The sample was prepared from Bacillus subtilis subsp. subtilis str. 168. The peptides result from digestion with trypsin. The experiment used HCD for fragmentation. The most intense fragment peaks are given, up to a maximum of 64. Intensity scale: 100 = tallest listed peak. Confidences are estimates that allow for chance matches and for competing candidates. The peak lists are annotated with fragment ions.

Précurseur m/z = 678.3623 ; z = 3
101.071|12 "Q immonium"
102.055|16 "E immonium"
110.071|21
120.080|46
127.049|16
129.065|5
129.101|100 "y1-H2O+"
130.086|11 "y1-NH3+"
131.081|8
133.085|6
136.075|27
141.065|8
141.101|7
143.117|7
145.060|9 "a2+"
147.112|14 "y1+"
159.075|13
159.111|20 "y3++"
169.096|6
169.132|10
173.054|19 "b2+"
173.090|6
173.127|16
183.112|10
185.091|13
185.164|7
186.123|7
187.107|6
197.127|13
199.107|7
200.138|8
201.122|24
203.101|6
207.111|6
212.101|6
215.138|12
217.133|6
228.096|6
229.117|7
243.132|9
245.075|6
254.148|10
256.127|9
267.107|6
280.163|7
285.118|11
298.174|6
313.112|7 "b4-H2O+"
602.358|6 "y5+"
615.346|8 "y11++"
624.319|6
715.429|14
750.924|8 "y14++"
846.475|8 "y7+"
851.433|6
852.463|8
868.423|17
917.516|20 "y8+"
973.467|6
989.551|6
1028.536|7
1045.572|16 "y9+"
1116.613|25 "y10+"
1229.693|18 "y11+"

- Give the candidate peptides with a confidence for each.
  GDGTTTATVLAQAMIREGLK
Reliability: 0.99

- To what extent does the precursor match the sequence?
  That is an error of +1.4 ppm, since the calculated m/z is 678.3614.